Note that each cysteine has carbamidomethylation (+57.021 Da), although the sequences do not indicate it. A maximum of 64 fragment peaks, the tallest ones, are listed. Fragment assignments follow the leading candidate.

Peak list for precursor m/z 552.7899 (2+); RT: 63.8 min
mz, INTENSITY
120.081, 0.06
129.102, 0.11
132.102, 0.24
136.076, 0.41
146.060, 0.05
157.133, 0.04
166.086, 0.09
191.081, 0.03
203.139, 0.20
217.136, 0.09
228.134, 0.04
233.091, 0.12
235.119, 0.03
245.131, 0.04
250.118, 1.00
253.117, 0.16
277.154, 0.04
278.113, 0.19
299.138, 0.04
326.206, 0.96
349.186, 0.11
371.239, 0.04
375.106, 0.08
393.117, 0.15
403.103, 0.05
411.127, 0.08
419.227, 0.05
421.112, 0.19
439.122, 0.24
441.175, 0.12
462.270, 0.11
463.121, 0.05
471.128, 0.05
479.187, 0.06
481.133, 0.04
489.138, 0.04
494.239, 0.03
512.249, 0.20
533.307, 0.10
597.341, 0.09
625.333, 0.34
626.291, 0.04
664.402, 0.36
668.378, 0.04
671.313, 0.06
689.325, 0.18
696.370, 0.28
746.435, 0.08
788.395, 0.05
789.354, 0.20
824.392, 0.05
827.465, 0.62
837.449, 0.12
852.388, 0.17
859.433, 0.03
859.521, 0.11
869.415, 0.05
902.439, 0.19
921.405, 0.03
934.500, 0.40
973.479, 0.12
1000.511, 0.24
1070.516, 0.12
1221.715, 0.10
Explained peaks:
250.118: a(2)
827.465: y(7)
136.076: Y immonium
664.402: y(6)
132.102: y(1)
512.249: int YYGK
789.354: b(6)
203.139: y(2)
902.439: b(7)
278.113: b(2)
973.479: b(8)
441.175: b(3)
349.186: int YGK
462.270: int GKYI
626.291: b(5)
Peptide candidates:
#1 NYYGKYIAL (confident)
Elemental formula: C54H77N11O14
Theoretical neutral mass: 1103.5651 Da
Precursor error: +0.1 ppm
Bonds covered: 6 of 8
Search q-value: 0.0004
Taxon: Homo sapiens
Observed mass: 1103.565 Da
Order taken from the database: N1-Y2, G4-K5

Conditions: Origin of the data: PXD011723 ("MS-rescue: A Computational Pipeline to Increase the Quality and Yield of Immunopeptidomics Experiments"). In terms of species, the sample is from Homo sapiens. Conditions of this sample: strain: Jurkat; material: cells; health: T-cell acute lymphoblastic leukemia; treatment: lysis with Triton X-100; dose: 0.113% (w/v); detergent concentration: high relative to critical micelle concentration; extract: HLA class I immunoprecipitation (W6/32); fraction: pooled odd fractions. Peptides analyzed as is, no protease digest. Instrument for these spectra: Orbitrap Fusion Lumos.